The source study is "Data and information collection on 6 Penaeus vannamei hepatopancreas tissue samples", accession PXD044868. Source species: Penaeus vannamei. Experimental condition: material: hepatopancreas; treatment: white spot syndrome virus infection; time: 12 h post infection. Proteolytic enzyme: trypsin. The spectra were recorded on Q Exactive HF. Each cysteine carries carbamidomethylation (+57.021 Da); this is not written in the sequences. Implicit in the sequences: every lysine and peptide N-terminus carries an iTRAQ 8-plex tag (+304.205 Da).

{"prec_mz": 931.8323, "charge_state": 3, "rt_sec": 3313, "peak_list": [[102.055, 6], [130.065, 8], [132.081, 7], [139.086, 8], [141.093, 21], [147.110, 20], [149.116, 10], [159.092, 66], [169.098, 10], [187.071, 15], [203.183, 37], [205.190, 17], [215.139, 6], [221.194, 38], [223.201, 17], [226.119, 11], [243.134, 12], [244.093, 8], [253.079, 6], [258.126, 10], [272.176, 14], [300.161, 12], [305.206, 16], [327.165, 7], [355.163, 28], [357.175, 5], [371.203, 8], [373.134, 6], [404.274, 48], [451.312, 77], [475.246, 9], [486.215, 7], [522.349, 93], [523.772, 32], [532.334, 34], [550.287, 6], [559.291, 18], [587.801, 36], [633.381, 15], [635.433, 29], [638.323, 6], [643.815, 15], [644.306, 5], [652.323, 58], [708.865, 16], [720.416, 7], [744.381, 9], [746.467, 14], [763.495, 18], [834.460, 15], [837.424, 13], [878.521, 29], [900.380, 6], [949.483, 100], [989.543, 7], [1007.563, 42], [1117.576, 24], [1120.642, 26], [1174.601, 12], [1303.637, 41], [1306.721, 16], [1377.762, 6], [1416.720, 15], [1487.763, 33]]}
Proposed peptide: VQTSNDPAGELAWLEDQLAK, probability 99%
PTMs: only the fixed ones; Theoretical neutral mass: 2792.4806 Da; Precursor error: -2.0 ppm; Explained intensity: 63%; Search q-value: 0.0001; Protein's organism: Penaeus vannamei; Observed mass: 2792.475 Da; Cleavage: one end was not made by the enzyme; Order not shown by the fragments: P7-A8
Fragment assignments: 451.312 y(1)+ | 522.349 y(2)+ | 635.433 y(3)+ | 763.495 y(4)+ | 878.521 y(5)+ | 1007.563 y(6)+ | 1120.642 y(7)+ | 1306.721 y(8)+ | 1377.762 y(9)+ | 404.274 b(1)+ | 532.334 b(2)+ | 633.381 b(3)+ | 720.416 b(4)+ | 834.460 b(5)+ | 949.483 b(6)+ | 1117.576 b(8)+ | 1174.601 b(9)+ | 1303.637 b(10)+ | 1416.720 b(11)+ | 1487.763 b(12)+ | 746.467 y(4)-NH3+ | 989.543 y(6)-H2O+ | 169.098 internal PA | 187.071 internal GE | 215.139 internal EL-CO | 226.119 internal PAG | 243.134 internal EL | 244.093 internal DQ | 357.175 internal DQL | 371.203 internal LAW | 373.134 internal EDQ | 486.215 internal LEDQ | 102.055 immonium E | 159.092 immonium W